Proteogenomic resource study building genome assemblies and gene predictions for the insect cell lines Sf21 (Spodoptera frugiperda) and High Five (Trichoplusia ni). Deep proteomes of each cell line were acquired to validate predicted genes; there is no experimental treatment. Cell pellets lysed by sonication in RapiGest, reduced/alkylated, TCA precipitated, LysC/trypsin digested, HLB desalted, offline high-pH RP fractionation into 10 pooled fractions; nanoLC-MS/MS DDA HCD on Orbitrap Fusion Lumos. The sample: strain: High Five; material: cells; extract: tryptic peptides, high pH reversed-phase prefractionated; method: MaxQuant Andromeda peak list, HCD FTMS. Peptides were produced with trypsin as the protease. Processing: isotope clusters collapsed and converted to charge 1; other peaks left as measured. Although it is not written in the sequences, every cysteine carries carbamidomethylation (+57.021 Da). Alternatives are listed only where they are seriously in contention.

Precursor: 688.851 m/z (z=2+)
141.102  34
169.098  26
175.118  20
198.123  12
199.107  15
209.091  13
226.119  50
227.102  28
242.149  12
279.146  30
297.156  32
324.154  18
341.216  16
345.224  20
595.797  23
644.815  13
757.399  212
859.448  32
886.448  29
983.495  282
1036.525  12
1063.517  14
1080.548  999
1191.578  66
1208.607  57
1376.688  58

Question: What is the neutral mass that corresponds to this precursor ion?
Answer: 1375.687 Da = 2 × (m/z − 1.00728).

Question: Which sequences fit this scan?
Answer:
1. APQPPEPWEGIR: firm, 99%

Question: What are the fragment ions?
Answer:
a2: 141.102
b2: 169.098
y1: 175.118
internal PQ-CO: 198.123
internal PE-CO: 199.107
internal PE-H2O: 209.091
internal PQ: 226.119
internal PE: 227.102
b3-H2O: 279.146
b3: 297.156
internal PPE: 324.154
y3: 345.224
y10-H2O²⁺: 595.797
y11-NH3²⁺: 644.815
y6: 757.399
y7: 886.448
y8: 983.495
y9-NH3: 1063.517
y9: 1080.548
y10-NH3: 1191.578
y10: 1208.607

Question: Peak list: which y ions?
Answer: y1, y3, y6, y7, y8, y9 and y10.

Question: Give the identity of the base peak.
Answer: What appears at m/z 1080.548 is y9, namely the last 9 residues (PPEPWEGIR), charge 1+.

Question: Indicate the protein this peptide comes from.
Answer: Juvenile hormone esterase isoform X1 (LOC118280278, A0A9R0ESG7, Spodoptera frugiperda), residues 157 to 168 (other genes whose proteins hold it: 2).

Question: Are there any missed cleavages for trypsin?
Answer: Count: 0.